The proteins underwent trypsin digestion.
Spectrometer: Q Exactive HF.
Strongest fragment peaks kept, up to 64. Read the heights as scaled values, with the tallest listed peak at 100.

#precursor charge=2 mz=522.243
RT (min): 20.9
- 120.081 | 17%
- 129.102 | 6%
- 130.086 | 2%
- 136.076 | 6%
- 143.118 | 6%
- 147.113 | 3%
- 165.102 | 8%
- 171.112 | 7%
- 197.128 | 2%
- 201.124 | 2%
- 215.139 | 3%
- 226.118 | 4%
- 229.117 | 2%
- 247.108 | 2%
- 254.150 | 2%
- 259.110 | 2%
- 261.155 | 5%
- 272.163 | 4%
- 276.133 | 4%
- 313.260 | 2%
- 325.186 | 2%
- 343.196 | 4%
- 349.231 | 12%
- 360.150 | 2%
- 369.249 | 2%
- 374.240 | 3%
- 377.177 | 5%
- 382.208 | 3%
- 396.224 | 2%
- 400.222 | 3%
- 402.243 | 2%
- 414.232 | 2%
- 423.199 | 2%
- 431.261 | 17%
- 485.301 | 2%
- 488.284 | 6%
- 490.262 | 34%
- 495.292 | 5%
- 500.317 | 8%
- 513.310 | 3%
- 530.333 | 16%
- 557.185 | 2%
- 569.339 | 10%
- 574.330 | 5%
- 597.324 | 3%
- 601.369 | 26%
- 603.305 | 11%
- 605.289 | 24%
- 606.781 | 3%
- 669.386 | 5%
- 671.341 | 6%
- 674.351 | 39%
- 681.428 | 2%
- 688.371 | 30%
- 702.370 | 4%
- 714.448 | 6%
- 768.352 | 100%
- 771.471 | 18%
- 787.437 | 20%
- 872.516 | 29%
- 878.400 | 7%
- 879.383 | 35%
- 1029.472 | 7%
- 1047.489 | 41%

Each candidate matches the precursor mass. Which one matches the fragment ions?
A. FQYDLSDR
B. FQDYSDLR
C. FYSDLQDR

A, FQYDLSDR.

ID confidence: 99%
Peaks accounted for: 120.081 is imm(F); 136.076 is imm(Y); 259.110 is b(2)-NH3; 276.133 is b(2); 360.150 is y(3)-NH3; 377.177 is y(3); 490.262 is y(4); 605.289 is y(5); 768.352 is y(6); 878.400 is y(7)-H2O; 879.383 is y(7)-NH3